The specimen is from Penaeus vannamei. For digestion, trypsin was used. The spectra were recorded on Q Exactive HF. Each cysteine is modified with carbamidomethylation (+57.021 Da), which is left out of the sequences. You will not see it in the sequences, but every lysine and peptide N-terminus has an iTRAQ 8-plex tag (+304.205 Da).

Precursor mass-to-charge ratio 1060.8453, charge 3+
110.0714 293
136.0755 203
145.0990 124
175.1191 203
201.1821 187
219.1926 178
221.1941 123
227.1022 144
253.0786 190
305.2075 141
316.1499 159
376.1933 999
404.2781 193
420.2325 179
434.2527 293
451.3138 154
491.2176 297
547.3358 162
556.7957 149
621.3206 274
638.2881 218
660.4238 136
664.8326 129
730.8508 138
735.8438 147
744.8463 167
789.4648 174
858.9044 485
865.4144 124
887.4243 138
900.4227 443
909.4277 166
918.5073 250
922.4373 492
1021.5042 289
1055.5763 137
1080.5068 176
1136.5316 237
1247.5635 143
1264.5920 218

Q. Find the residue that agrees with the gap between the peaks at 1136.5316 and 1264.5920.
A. It works out to 128.0604, which fits glutamine (Q) (residue mass 128.0586).

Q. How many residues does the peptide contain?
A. Residue count: 26.

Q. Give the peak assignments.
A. 175.1191 y_1, 376.1933 y_3, 491.2176 y_4, 638.2881 y_5, 865.4144 y_8, 922.4373 y_9, 1021.5042 y_10, 1136.5316 y_11, 1264.5920 y_12, 434.2527 b_1, 547.3358 b_2, 660.4238 b_3, 789.4648 b_4, 918.5073 b_5, 1055.5763 b_6, 556.7957 b_7^2+, 621.3206 b_8^2+, 664.8326 b_9^2+, 744.8463 b_10^2+, 858.9044 b_12^2+, 909.4277 b_13^2+, 1080.5068 b_16^2+, 1247.5635 y_12-17, 735.8438 b_10-18^2+, 900.4227 b_13-18^2+, 316.1499 int. DTV, 110.0714 immonium H

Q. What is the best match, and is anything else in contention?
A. ELLEEHGESCLDTVQDVGGAVFN[+0.9840]SNR
P(correct): 90%
Other contenders: ELLEEHGESCLDTVQDVGGAVFNSN[+0.9840]R, 5%

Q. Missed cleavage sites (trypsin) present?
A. None were missed.